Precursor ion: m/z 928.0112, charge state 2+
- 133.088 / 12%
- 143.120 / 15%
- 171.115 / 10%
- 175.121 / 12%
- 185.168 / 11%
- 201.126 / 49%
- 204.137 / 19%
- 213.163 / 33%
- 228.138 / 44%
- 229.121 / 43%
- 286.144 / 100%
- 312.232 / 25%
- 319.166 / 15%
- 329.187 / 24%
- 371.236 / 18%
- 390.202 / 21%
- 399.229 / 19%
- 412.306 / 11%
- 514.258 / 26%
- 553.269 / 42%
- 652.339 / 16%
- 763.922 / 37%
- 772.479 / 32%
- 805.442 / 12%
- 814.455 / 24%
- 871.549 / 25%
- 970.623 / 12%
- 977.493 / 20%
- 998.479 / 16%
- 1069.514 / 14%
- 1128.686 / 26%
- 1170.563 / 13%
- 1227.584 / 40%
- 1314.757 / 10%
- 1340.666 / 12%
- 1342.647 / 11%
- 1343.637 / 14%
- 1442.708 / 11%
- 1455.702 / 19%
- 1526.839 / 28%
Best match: VQTPDGEGTVVGLNLLSR
Reliability: very likely
Formula: C79H135N23O28
Theoretical neutral mass: 1853.9847 Da
Mass error: +12.5 ppm
Intensity explained: 30%
Bond coverage: 8 of 17
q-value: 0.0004
Measured neutral mass: 1854.008 Da
Order not fixed by the main ion series: V1-Q2, P4-D5, G6-E7, G8-T9, G12-S17
Annotated peaks: y(1) at 175.121, y(7) at 772.479, y(8) at 871.549, y(9) at 970.623, y(11) at 1128.686, y(13) at 1314.757, y(15) at 1526.839, y(15)²⁺ at 763.922, y(16)²⁺ at 814.455, b(2) at 228.138, b(3) at 329.187, y(16)-H2O²⁺ at 805.442

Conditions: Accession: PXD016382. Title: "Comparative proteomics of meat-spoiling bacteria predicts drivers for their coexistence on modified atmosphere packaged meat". Sample details: material: bacterial cells; medium: meat simulation medium; time: exponential growth phase. The proteins had been digested by trypsin. Mass spectrometer Q Exactive HF-X, fragmentation HCD.